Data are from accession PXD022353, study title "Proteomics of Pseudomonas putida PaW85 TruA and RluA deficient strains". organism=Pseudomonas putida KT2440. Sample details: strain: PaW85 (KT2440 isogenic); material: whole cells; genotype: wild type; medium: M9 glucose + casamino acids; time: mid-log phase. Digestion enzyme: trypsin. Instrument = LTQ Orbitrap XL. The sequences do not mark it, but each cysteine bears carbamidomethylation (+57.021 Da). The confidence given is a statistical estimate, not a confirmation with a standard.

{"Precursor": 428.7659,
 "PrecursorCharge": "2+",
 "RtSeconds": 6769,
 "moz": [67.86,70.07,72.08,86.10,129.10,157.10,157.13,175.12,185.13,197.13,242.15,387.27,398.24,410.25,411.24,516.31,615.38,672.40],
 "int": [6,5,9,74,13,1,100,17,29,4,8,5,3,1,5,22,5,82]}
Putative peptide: ALGVELVR, probability 99%
Modifications: none
Molecular formula: C38H69N11O11
Precursor error: -0.6 ppm
Intensity explained: 94%
Bond coverage: 5 of 7
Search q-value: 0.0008
Taxon: Pseudomonas putida
Observed mass: 855.517 Da
Peak assignments: imm V 72.08 | imm L/I 86.10 | int GV-CO 129.10 | int GV 157.10 | a2 157.13 | y1 175.12 | b2 185.13 | b3 242.15 | y3 387.27 | y4 516.31 | y5 615.38 | y6 672.40